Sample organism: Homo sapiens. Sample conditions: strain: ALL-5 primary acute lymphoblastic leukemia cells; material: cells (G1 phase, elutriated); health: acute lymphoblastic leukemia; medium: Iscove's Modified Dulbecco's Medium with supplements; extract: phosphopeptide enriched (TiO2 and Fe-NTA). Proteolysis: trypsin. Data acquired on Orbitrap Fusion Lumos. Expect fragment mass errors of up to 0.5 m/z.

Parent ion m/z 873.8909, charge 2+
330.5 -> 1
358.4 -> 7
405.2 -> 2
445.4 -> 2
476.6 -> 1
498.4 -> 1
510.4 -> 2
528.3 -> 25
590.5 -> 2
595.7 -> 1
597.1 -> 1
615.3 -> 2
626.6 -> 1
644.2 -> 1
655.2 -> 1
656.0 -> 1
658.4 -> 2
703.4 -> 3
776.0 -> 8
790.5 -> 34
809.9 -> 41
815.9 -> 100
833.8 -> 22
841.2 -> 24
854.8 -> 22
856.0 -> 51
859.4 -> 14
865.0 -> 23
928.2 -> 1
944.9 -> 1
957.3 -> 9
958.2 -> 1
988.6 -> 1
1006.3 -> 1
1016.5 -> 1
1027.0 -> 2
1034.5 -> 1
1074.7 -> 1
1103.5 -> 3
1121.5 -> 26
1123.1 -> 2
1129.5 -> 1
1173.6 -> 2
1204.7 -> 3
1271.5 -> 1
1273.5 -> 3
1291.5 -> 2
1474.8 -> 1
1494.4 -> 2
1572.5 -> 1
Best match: [+229.1629]-QST[+79.9663]SEDSLNATER
Posterior probability: 65%
Also possible: [+229.1629]-QSTS[+79.9663]EDSLNATER (prob. 25%); [+229.1629]-QS[+79.9663]TSEDSLNATER (prob. 10%)
From protein: Transcription factor HIVEP2 (HIVEP2, P31629); Taxon: Homo sapiens
Identified fragments (best match): b1 358.4, y3 405.2, b3-H3PO4 528.3, b4-H3PO4 615.3, y6 703.4, y7 790.5, b6-H3PO4 859.4, p-H2O^2+ 865.0, b6 957.3, b6 isotope 958.2, y10-H2O 1103.5, y10 1121.5, b9-H3PO4 1173.6, y11-H3PO4 1204.7, y12-H3PO4 1291.5, b12-H3PO4 1474.8